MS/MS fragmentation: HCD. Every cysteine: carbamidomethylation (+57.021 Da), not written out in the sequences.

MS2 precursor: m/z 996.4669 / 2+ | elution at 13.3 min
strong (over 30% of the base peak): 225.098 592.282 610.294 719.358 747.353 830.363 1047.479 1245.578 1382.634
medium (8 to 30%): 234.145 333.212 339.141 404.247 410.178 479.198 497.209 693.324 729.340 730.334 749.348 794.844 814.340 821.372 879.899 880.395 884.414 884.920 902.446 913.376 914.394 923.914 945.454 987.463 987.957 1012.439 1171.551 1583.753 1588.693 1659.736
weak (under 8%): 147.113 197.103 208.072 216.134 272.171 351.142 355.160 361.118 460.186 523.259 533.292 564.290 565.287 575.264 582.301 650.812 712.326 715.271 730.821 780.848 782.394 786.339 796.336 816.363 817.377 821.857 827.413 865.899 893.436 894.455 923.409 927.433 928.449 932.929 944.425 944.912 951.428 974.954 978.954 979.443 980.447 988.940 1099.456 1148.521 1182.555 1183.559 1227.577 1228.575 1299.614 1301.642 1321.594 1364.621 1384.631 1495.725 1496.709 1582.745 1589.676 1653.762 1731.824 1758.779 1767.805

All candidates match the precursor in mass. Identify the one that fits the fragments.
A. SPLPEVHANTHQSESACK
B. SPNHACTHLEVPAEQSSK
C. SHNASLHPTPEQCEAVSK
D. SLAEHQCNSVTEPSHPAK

C fits best. A count of matched b and y ions gives 2 for A, 5 for B, 33 for C and 2 for D.

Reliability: 99%
What each peak is:
  147.11 y1
  197.10 a2
  216.13 y2-H2O
  225.10 b2
  234.15 y2
  333.21 y3
  339.14 b3
  355.16 int(PEQ)
  361.12 int(CEA)
  404.25 y4
  410.18 b4
  460.19 int(CEAV)
  479.20 b5-H2O
  497.21 b5
  533.29 y5
  582.30 a6
  592.28 b6-H2O
  610.29 b6
  693.32 y6
  715.27 int(PEQCEA)
  719.36 a7
  729.34 b7-H2O
  730.33 b13^2+
  747.35 b7
  786.34 b14-NH3^2+
  794.84 b14^2+
  821.37 y7
  821.86 b15-NH3^2+
  830.36 b15^2+
  879.90 b16^2+
  880.40 b16^2+ iso1
  884.41 y16^2+
  884.92 y16^2+ iso1
  914.39 b17-H2O^2+
  923.41 b17^2+
  923.91 b17^2+ iso1
  927.43 b9-H2O
  944.43 y17-NH3^2+
  945.45 b9
  987.46 prec-H2O^2+
  987.96 prec-NH3^2+
  1047.48 y9
  1148.52 y10
  1171.55 b11
  1227.58 y11-H2O
  1228.58 y11-H2O iso1
  1245.58 y11
  1299.61 b12
  1364.62 y12-H2O
  1382.63 y12
  1495.73 y13
  1582.75 y14
  1588.69 b14
  1653.76 y15
  1659.74 b15
  1758.78 b16
  1767.81 y16